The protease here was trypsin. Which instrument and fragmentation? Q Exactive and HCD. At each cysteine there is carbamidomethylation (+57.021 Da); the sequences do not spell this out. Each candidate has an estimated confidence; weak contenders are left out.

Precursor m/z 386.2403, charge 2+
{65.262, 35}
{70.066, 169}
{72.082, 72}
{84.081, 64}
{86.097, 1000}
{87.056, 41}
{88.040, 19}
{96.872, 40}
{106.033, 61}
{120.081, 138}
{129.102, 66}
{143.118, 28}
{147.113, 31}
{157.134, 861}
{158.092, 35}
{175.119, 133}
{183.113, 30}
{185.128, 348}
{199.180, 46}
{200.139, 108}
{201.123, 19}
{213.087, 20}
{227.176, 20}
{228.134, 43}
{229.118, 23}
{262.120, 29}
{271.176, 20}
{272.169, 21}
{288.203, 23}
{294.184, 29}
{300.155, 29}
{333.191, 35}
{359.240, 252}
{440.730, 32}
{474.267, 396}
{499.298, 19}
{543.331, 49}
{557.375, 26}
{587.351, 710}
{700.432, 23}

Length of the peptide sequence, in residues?
Residues: 7.

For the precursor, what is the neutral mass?
(m/z − 1.00728) × 2 = 770.466 Da.

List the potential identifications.
ALLDAIR
Conf.: 0.99

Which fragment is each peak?
imm L/I (86.097), imm D (88.040), a2 (157.134), y1-NH3 (158.092), y1 (175.119), b2 (185.128), int LL-CO (199.180), int LD-CO (201.123), int LL (227.176), int LD (229.118), y2-NH3 (271.176), y2 (288.203), int LDA (300.155), y3 (359.240), y4 (474.267), y5 (587.351), y6 (700.432)

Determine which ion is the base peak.
The annotation at m/z 86.097 is imm L/I, which stands for the immonium ion of leucine or isoleucine.